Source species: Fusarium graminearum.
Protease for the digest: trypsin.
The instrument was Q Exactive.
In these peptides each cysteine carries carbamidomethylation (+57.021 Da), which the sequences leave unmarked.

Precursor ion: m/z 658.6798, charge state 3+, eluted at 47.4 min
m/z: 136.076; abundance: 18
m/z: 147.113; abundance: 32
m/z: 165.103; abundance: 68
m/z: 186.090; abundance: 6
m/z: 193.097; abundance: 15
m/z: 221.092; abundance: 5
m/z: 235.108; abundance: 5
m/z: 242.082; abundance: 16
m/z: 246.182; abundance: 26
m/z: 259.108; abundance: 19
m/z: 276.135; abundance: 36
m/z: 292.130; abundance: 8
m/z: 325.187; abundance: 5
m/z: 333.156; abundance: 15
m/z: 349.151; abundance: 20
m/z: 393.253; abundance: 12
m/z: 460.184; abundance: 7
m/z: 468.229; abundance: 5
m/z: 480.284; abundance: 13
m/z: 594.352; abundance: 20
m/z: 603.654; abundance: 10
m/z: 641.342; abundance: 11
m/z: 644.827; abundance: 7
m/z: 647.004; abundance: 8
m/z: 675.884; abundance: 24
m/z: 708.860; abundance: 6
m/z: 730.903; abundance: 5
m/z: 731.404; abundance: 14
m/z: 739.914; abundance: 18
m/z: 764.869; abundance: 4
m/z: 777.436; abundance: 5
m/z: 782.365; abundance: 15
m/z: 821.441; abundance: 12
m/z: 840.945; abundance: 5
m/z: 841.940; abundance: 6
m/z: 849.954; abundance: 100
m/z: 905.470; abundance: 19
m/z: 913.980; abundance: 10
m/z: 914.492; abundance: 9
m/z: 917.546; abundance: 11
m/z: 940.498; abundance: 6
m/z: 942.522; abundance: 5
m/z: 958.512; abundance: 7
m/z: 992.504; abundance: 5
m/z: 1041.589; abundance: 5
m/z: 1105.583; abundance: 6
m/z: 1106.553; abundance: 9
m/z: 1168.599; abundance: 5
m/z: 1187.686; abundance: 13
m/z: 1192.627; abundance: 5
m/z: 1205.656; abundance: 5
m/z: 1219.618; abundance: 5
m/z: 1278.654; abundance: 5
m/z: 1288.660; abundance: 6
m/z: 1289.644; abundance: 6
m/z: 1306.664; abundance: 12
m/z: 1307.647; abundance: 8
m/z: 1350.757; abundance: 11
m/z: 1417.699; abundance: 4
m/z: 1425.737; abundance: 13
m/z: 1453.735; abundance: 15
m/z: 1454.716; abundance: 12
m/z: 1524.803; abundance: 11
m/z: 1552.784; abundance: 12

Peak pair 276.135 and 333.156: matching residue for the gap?
The residue mass of glycine (G) is 57.021, which matches the gap of 57.021.

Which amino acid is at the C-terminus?
Lysine, i.e. K.

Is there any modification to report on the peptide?
No, none.

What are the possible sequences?
FQGYQYGGRPLNLSFVK (prob. 0.99)

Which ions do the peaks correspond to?
y15^2+ at 849.954, b2 at 276.135, y1 at 147.113, y2 at 246.182, y12^2+ at 675.884, y11^2+ at 594.352, int. QGY at 349.151, b2-NH3 at 259.108, b16-H2O^2+ at 905.470, y13^2+ at 739.914, immonium Y at 136.076, b3 at 333.156, int. GY-CO at 193.097, y13-NH3^2+ at 731.404, y11 at 1187.686, y4 at 480.284, y3 at 393.253, y14^2+ at 821.441, y8 at 917.546, y12 at 1350.757, y16^2+ at 913.980, int. YQ at 292.130, y15-H2O^2+ at 840.945, int. PLN at 325.187, int. GY at 221.092, y13-H2O^2+ at 730.903, int. SF at 235.108

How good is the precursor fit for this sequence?
The computed m/z is 658.6793; the error is therefore +0.8 ppm.

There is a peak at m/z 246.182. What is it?
The ion y2 gives the peak at m/z 246.182; it corresponds to the last 2 residues (VK), charge 1+.